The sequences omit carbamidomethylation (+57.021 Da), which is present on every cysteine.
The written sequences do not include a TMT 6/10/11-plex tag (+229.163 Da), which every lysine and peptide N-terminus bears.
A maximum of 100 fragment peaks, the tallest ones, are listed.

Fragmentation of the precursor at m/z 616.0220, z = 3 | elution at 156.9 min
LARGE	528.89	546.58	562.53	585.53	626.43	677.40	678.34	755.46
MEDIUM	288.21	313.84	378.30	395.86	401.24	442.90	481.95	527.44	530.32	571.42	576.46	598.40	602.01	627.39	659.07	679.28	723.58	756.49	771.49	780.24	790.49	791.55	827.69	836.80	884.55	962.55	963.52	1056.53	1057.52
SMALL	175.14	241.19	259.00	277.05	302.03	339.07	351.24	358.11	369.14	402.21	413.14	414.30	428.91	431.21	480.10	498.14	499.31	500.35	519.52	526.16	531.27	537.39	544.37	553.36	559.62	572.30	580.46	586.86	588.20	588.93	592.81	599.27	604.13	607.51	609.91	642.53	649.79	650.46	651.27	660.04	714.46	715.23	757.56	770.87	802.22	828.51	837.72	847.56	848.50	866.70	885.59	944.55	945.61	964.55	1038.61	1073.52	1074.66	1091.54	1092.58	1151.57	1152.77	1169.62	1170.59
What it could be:
1. RLQAEGNATGAFLIR: 0.98
Formula: C78[13C]4H137N24[15N]O23; Theoretical neutral mass: 1845.0424 Da; Intensity explained: 32%; Organism: Homo sapiens
Annotation: 288.21 = y2; 401.24 = y3; 402.21 = y3 13C; 442.90 = b6++; 481.95 = y9++; 530.32 = y4-H2O; 585.53 = b9++; 649.79 = b11++; 714.46 = b12-H2O++; 723.58 = b12++; 780.24 = b13++; 827.69 = b5 or b14-H2O++; 836.80 = b14++; 884.55 = b6; 885.59 = b6 13C; 962.55 = y9; 963.52 = y9 13C

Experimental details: The sample was obtained from Homo sapiens. Recorded for this sample: fraction: 18. The digesting enzyme was trypsin. For these measurements the instrument was Orbitrap Fusion Lumos and fragmentation was done by CID. MS2 resolution: low (0.5 m/z tolerance).